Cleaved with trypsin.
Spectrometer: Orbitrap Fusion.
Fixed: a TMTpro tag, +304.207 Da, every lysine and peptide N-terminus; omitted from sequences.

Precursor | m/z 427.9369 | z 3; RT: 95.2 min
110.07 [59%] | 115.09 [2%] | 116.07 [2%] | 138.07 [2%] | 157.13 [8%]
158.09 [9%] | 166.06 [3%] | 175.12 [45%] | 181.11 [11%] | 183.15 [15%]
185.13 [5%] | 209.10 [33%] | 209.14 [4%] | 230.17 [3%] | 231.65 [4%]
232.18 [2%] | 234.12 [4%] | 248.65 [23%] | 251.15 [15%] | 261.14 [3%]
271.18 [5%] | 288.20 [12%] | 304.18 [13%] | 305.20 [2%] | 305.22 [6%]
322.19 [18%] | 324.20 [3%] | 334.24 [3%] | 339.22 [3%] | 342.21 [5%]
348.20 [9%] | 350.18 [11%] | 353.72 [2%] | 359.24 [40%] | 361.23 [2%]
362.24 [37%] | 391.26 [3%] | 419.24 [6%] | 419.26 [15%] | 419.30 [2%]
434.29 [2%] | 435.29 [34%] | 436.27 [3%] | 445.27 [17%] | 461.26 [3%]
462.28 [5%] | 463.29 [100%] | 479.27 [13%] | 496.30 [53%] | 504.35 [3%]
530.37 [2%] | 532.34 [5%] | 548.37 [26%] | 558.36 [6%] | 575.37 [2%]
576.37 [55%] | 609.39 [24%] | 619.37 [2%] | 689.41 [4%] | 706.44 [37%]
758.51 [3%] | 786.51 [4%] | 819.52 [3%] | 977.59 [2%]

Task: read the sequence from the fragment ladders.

Precursor at m/z 427.9369 and 3+, hence neutral mass 1280.789 Da.

Beginning at water plus a proton (19.018), read the y ions from the C-terminus:
y1 175.12: +156.10 = R
y2 288.20: +113.08 = L/I
y3 359.24: +71.04 = A
y4 496.30: +137.06 = H
y5 609.39: +113.09 = L/I
y6 706.44: +97.05 = P
y7 819.52: +113.08 = L/I
How far from the last y ion to MH+? 462.28 = possibly A + S, or G + T, after taking off the terminal +304.21 (order not shown)

b ions, from the N-terminus, starting at a proton (1.007):
b1 362.24: +361.23 = G with the terminal +304.21
b2 463.29: +101.05 = T
b3 576.37: +113.08 = L/I
b5 786.51: +210.14 = possibly L/I + P (order not shown)

matched_peptide = GTLPLHALR; calculated_mass = 1280.789 Da. The steps do not tell L from I, so the letters chosen there are not shown by the ladders.

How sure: 99%
Marked peaks: 175.12 -> y1+; 288.20 -> y2+; 359.24 -> y3+; 496.30 -> y4+; 248.65 -> y4++; 609.39 -> y5+; 305.20 -> y5++; 706.44 -> y6+; 353.72 -> y6++; 819.52 -> y7+; 362.24 -> b1+; 463.29 -> b2+; 576.37 -> b3+; 786.51 -> b5+; 462.28 -> b6++; 158.09 -> y1-NH3+; 271.18 -> y2-NH3+; 342.21 -> y3-NH3+; 479.27 -> y4-NH3+; 689.41 -> y6-NH3+; 445.27 -> b2-H2O+; 558.36 -> b3-H2O+; 334.24 -> a1+; 435.29 -> a2+; 548.37 -> a3+; 758.51 -> a5+; 157.13 -> int AL-CO; 181.11 -> int HA-CO; 185.13 -> int AL; 209.10 -> int HA; 251.15 -> int LH; 322.19 -> int LHA; 348.20 -> int PLH; 419.24 -> int PLHA; 110.07 -> imm H; 305.22 -> whole tag